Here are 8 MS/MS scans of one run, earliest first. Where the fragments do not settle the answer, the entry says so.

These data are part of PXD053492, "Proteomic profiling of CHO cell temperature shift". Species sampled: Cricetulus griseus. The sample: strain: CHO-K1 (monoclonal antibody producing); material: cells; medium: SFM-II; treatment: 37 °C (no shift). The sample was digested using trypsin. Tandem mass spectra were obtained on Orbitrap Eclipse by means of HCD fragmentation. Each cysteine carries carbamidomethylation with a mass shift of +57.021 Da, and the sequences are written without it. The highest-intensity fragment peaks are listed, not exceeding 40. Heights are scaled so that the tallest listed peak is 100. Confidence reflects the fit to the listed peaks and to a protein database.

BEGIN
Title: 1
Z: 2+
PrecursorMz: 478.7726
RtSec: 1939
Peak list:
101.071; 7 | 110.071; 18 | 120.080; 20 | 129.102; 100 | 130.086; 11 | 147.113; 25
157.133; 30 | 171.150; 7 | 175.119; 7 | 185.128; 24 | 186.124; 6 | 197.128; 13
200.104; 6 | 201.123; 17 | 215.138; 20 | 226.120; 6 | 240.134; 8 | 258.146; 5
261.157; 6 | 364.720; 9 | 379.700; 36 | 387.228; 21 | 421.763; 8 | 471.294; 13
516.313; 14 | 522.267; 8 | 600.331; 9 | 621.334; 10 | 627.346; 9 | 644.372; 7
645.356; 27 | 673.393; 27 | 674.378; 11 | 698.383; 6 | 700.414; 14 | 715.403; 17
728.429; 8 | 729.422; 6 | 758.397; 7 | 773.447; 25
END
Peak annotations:
m/z 129.102: y1-H2O
m/z 147.113: y1
m/z 201.123: a2
m/z 471.294: y4
m/z 130.086: y1-NH3
m/z 364.720: y6++
m/z 600.331: y5
m/z 728.429: y6
m/z 261.157: y2
Sequence: DLKEPLNK
Chance of being right: 0.98
Cleavages seen: 5 of 7; Order taken from the database: D1-L2, P5-L6

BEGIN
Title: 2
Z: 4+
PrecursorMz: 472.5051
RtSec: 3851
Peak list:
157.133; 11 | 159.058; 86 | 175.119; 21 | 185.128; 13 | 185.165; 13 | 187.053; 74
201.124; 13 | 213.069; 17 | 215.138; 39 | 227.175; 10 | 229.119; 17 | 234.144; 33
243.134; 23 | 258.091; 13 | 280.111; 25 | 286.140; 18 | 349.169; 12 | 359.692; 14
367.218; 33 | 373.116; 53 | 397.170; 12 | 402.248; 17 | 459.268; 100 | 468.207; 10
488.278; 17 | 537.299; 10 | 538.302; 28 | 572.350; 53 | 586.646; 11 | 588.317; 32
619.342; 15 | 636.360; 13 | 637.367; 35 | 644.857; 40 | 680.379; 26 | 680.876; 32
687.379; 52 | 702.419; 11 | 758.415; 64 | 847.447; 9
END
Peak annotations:
m/z 644.857: y12++
m/z 215.138: a2
m/z 234.144: y2
m/z 680.876: y13++ isotope
m/z 588.317: y11++
m/z 680.379: y13++
m/z 243.134: b2
m/z 286.140: int. GDL
m/z 488.278: y9++
m/z 619.342: y6
m/z 349.169: y3
m/z 397.170: b4-H2O
m/z 847.447: y8
Sequence: LEGDLALAEKDLAAKDSK
Chance of being right: 0.99
Cleavages seen: 9 of 17; Order taken from the database: L1-E2, G3-L5, A8-E9, D11-L12, A13-K15, S17-K18

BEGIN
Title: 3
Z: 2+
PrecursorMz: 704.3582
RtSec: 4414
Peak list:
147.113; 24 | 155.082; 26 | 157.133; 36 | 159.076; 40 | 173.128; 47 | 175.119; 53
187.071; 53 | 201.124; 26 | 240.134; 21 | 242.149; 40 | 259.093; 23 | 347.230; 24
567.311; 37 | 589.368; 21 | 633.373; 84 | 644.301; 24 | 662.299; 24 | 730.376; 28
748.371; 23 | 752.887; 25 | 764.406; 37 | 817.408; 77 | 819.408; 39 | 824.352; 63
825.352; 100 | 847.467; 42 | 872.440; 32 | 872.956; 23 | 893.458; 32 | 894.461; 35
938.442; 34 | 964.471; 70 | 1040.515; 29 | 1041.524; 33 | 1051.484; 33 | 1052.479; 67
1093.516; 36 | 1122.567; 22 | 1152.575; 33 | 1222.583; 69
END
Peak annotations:
m/z 173.128: a2
m/z 819.408: y8
m/z 201.124: b2
m/z 147.113: y1
m/z 748.371: y7
Sequence: SLTSSLAMNGDLAK
Chance of being right: 0.90
Cleavages seen: 4 of 13; Order taken from the database: S1-L2, T3-L6, M8-A13

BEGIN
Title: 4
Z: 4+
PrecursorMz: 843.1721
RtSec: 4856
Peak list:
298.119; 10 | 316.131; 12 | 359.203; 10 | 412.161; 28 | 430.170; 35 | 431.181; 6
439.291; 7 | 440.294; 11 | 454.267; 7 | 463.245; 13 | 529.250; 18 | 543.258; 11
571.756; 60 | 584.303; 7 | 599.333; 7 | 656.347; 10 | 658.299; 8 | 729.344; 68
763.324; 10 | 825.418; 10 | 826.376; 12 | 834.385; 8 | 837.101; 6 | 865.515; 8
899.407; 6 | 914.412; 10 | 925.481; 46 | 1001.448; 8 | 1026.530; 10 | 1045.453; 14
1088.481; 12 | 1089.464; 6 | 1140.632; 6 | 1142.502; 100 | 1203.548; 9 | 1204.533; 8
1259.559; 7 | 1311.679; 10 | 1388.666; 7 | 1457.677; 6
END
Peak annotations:
m/z 1088.481: y10
m/z 914.412: y8
m/z 865.515: b9
m/z 658.299: y5
m/z 1001.448: y9
m/z 454.267: int. PSGLV
Sequence: QVLAPSGLVPQAPPKPEDSAVEASSAGQEPCPR
Chance of being right: 0.60
Also possible: anything else - 0.40
Another precursor seems to contribute: EWNLPPNAPACMER (2+, m/z 842.88): b2 316.131, b3 430.170, b4 543.258, y6 763.324, y9 1045.453, y10 1142.502

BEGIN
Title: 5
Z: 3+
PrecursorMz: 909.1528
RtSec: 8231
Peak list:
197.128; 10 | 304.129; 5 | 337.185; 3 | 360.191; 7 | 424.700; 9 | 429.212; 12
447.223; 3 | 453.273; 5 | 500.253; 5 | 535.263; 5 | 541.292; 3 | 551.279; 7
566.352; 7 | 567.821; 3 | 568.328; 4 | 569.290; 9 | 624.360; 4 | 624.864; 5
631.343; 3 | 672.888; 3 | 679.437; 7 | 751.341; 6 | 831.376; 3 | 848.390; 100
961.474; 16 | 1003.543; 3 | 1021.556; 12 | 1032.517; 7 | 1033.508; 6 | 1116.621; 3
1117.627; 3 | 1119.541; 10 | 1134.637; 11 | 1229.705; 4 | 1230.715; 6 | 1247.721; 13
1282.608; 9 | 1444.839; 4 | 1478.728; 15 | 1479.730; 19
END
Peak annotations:
m/z 848.390: y7
m/z 1479.730: y13 isotope
m/z 961.474: y8
m/z 1478.728: y13
m/z 1247.721: b12
m/z 1021.556: b10
m/z 1134.637: b11
m/z 1119.541: y10
m/z 197.128: int. VP
m/z 424.700: y7++
m/z 569.290: b6
m/z 1282.608: y11
m/z 360.191: int. PVY
m/z 551.279: b6-H2O
m/z 1032.517: y9
m/z 679.437: int. PELIIL
m/z 566.352: int. PELII
m/z 751.341: y6
m/z 1230.715: b12-H2O isotope
m/z 535.263: y4
m/z 453.273: int. PELI
m/z 1229.705: b12-H2O
m/z 1117.627: b11-H2O isotope
m/z 1116.621: b11-H2O
m/z 447.223: int. PVYS
m/z 1003.543: b10-H2O
m/z 631.343: int. PVYSAL
m/z 337.185: b4-H2O
Sequence: SLGPDVPELIILPVYSALPSEMQTR
Chance of being right: 0.90
Cleavages seen: 11 of 24; Order taken from the database: S1-V6, P7-I10, P13-V14, S20-E21, M22-R25

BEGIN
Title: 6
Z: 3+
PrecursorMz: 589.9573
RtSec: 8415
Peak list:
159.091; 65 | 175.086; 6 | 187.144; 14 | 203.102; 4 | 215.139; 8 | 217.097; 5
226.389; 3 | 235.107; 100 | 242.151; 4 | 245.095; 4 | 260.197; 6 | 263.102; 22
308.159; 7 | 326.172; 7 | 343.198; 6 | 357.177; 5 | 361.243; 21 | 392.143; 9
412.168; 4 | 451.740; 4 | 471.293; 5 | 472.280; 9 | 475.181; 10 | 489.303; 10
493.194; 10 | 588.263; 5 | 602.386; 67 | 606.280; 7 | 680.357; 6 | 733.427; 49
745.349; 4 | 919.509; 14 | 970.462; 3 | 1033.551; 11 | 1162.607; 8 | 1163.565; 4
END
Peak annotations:
m/z 235.107: a2
m/z 602.386: y5
m/z 159.091: imm(W)
m/z 733.427: y6
m/z 263.102: b2
m/z 361.243: y3
m/z 187.144: int. TL-CO
m/z 919.509: y7
m/z 1033.551: y8
m/z 493.194: b4
m/z 475.181: b4-H2O
m/z 489.303: y4
m/z 472.280: y4-NH3
m/z 392.143: b3
m/z 215.139: int. TL
m/z 1162.607: y9
m/z 606.280: b5
m/z 680.357: y11-NH3++
m/z 343.198: int. LQT
m/z 260.197: y2
m/z 588.263: b5-H2O
m/z 471.293: y4-H2O
m/z 357.177: int. LEN
m/z 245.095: b2-H2O
m/z 451.740: y7-NH3++
m/z 242.151: int. LQ
Sequence: DFETLENWMLQTLK
Chance of being right: 0.99
Cleavages seen: 11 of 13; Order taken from the database: D1-F2, L13-K14

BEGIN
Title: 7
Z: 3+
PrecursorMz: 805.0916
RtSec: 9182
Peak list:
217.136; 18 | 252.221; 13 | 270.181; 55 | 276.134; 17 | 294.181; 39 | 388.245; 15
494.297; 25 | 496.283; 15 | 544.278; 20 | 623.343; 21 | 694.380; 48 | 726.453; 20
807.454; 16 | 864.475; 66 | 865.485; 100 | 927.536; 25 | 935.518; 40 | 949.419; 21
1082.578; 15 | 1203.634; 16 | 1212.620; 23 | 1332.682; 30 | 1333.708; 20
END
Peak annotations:
m/z 864.475: y8
m/z 270.181: b3
m/z 694.380: y6
m/z 935.518: y9
m/z 294.181: y2
m/z 494.297: y4
m/z 623.343: y5
m/z 726.453: b7
m/z 544.278: int. PFVAE
m/z 276.134: int. FAG
m/z 807.454: y7
m/z 1082.578: y10
Sequence: VGILPFVAEFEEFAGLAESIFK
Chance of being right: 0.90
Cleavages seen: 10 of 21; Order taken from the database: V1-I3, L4-V7, A8-E12, S19-I20, F21-K22

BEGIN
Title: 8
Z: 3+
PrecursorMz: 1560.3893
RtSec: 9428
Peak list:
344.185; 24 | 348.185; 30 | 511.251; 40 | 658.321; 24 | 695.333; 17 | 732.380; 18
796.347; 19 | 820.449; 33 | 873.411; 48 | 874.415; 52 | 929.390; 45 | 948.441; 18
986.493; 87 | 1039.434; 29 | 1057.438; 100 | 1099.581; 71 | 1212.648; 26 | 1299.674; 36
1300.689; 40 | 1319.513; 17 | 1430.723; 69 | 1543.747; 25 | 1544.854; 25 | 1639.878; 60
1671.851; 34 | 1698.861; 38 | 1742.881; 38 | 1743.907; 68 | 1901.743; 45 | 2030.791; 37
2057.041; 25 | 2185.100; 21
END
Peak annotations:
m/z 1057.438: b9
m/z 986.493: y8
m/z 1099.581: y9
m/z 1430.723: y12
m/z 874.415: y7 isotope
m/z 873.411: y7
m/z 929.390: b8
m/z 511.251: y4
m/z 1742.881: y15
m/z 1299.674: y11
m/z 1671.851: y14
m/z 348.185: y3
m/z 1039.434: b9-H2O
m/z 1212.648: y10
m/z 658.321: y5
m/z 796.347: b7-H2O
Sequence: PEETQTQDQPMEEEEVETFAFQAEIAQLMSLIINTFYSNK
Chance of being right: 0.90
Cleavages seen: 13 of 39; Order taken from the database: P1-D8, P10-I25, Q27-L28, N34-T35, S38-K40